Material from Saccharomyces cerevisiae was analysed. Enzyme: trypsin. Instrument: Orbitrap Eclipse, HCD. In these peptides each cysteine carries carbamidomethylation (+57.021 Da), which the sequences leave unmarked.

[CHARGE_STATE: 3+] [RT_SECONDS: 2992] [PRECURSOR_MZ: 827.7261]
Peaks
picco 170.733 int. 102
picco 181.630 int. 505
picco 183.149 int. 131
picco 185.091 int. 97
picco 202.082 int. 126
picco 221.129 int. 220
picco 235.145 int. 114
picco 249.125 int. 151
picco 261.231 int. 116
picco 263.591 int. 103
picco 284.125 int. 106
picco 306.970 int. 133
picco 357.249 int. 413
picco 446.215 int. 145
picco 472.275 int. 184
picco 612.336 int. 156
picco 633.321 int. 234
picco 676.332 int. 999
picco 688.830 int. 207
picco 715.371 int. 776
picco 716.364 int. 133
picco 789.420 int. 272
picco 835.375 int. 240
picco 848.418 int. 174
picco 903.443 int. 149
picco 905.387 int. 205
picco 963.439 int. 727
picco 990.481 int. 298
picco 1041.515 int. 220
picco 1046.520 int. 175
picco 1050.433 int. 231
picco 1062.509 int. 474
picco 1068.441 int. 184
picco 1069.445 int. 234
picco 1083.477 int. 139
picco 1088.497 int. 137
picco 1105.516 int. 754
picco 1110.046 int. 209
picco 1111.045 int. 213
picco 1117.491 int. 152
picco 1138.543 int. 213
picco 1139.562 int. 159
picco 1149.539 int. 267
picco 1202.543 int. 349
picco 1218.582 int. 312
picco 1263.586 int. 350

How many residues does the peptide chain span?
Peptide length = 22 residues.

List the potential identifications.
KLDFESQDVSNLDSNLGM(ox)DPLK
ID confidence: confident, 99%
Competing matches: none in contention

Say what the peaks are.
357.249 y3; 472.275 y4; 676.332 y6; 789.420 y7; 990.481 y9; 1105.516 y10; 633.321 b5; 848.418 b7; 963.439 b8; 1062.509 b9; 1149.539 b10; 1263.586 b11; 688.830 b12^2+; 612.336 y6-64; 1041.515 y10-64; 1088.497 y10-17; 202.082 int SN

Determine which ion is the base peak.
m/z 676.332 is labelled y6, which refers to the last 6 residues (GMDPLK), charge 1+.